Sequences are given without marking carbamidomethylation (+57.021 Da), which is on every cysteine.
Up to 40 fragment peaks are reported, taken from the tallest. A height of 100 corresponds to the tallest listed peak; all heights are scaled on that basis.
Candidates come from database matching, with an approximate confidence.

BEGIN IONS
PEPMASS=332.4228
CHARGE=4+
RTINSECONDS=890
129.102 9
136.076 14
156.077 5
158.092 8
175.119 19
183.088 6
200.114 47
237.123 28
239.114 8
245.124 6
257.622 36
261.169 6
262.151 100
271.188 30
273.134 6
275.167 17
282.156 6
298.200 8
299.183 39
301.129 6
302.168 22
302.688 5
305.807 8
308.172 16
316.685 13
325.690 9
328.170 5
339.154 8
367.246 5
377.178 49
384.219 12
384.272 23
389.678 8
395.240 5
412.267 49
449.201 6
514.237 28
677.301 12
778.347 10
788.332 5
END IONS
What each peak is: 175.119 y1+ +R, 262.151 y2+ +S, 377.178 y3+ +D, 514.237 y4+ +H, 257.622 y4++, 677.301 y5+ +Y, 339.154 y5++, 778.347 y6+ +T, 389.678 y6++, 305.807 y7+++ +H, 200.114 b1+ +(+43.01)-R, 299.183 b2+ +V, 412.267 b3+ +L, 275.167 b4++ +H, 325.690 b5++ +T, 158.092 y1-NH3+, 245.124 y2-NH3+, 449.201 y7-H2O++, 282.156 b2-NH3+, 395.240 b3-NH3+, 316.685 b5-H2O++, 271.188 a2+, 384.272 a3+, 239.114 int. HT, 273.134 int. YH-CO, 301.129 int. YH, 136.076 Imm-Y
Peptide: (+43.01)-RVLHTYHDSR (confidence 0.99)
Elemental formula: C56H87N21O17 | Theoretical neutral mass: 1325.6589 Da | Precursor mass error: +2.4 ppm | Cleavages seen: 9 of 9 | From protein: Septin-6 (SEPTIN6, Q14141) | Species: Homo sapiens | Order taken from the database: none

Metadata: Source species: Homo sapiens. Conditions of this sample: clinical group: histologically normal; time: adult; material: natural killer cells; extract: basic reversed-phase peptide fractionation; method: basic reversed-phase fractionation, LTQ Orbitrap Elite; fraction: 23. Proteolytic enzyme: trypsin. Spectra were acquired by HCD fragmentation.